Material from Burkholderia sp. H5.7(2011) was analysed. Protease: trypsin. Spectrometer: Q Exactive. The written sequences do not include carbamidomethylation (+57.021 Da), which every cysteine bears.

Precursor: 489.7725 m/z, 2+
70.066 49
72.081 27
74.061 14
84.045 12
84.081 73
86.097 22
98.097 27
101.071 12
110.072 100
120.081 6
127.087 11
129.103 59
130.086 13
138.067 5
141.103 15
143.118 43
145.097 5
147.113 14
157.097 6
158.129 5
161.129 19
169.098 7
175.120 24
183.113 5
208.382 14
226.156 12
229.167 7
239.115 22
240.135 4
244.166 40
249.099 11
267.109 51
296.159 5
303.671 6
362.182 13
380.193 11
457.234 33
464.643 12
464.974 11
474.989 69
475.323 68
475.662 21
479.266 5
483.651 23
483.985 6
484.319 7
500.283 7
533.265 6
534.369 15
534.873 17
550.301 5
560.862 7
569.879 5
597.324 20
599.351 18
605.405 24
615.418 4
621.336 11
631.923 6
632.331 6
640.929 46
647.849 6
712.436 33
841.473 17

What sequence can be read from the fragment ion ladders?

The precursor ion at m/z 489.7725 carries charge 2+, so its neutral mass is 977.530 Da.

y ladder, starting at 19.018 for water plus a proton, read from the C-terminus:
y1 147.113: +128.095 = K
y2 244.166: +97.053 = P
y 500.283: +256.117 = a mass that would fit Q + Q
y 599.351: +99.068 = V
y 712.436: +113.085 = L/I
y 841.473: +129.037 = E
From the final y ion to the whole peptide (MH+): 137.06 = H

b-ion series, N-terminus onward, starting at 1.007 (a proton):
b2 267.109: +266.102 = a gap (could be E + H, in either order)
b3 380.193: +113.084 = L/I
b4 479.266: +99.073 = V
b5 550.301: +71.035 = A
b6 621.336: +71.035 = A
Whole peptide (MH+, less water) minus the last b ion: 339.19 = a gap (residues unknown)

Across the two ladders, b 621.336 to the complement of y 244.166: 114.04 = N

So the match is HEIVAANPK, and its mass works out to 977.529 Da. The mass differences alone cannot distinguish L from I.

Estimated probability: 99%
Annotated peaks: 147.113 y1 | 244.166 y2 | 500.283 y5 | 599.351 y6 | 712.436 y7 | 841.473 y8 | 267.109 b2 | 380.193 b3 | 479.266 b4 | 240.135 b4 2+ | 550.301 b5 | 621.336 b6 | 129.103 y1-H2O | 130.086 y1-NH3 | 226.156 y2-H2O | 249.099 b2-H2O | 362.182 b3-H2O | 239.115 a2 | 70.066 imm P | 72.081 imm V | 84.045 imm E-H2O | 84.081 imm K-NH3 | 86.097 imm L/I | 110.072 imm H